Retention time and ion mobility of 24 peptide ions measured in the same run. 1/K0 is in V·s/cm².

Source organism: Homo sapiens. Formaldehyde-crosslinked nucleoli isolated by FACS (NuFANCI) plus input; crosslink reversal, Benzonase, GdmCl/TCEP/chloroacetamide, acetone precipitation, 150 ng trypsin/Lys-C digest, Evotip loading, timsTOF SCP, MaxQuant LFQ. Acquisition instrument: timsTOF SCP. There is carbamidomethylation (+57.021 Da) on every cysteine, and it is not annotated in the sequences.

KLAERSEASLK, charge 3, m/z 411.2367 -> 1/K0 0.753, RT 11.5 min
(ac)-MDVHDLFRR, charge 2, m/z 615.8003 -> 1/K0 0.932, RT 39.0 min
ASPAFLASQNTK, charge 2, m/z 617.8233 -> 1/K0 0.905, RT 36.4 min
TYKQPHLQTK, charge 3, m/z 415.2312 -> 1/K0 0.742, RT 11.9 min
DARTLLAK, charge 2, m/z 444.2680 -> 1/K0 0.790, RT 18.4 min
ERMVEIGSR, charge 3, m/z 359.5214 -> 1/K0 0.724, RT 16.7 min
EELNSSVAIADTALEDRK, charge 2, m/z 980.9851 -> 1/K0 1.212, RT 34.4 min
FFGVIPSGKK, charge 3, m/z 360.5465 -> 1/K0 0.693, RT 30.2 min
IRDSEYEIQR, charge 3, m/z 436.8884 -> 1/K0 0.724, RT 16.1 min
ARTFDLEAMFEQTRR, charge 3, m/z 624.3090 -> 1/K0 0.908, RT 42.2 min
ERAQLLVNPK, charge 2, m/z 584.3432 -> 1/K0 0.932, RT 20.1 min
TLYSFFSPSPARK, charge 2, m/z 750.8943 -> 1/K0 1.042, RT 37.9 min
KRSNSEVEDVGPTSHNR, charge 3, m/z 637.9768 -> 1/K0 0.833, RT 11.3 min
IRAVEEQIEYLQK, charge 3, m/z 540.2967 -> 1/K0 0.810, RT 30.6 min
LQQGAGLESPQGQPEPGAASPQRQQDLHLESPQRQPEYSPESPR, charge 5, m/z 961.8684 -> 1/K0 1.064, RT 28.5 min
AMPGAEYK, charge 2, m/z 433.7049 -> 1/K0 0.766, RT 15.1 min
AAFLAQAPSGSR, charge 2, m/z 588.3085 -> 1/K0 0.884, RT 24.3 min
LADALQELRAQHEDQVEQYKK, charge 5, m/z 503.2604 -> 1/K0 0.794, RT 28.9 min
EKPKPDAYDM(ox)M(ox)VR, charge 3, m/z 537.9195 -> 1/K0 0.834, RT 12.6 min
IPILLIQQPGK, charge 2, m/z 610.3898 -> 1/K0 0.936, RT 43.9 min
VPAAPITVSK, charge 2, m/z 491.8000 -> 1/K0 0.814, RT 23.9 min
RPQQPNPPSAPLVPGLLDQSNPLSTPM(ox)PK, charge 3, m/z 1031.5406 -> 1/K0 1.066, RT 46.1 min
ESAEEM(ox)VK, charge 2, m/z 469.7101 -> 1/K0 0.779, RT 11.0 min
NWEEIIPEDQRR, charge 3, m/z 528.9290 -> 1/K0 0.808, RT 32.8 min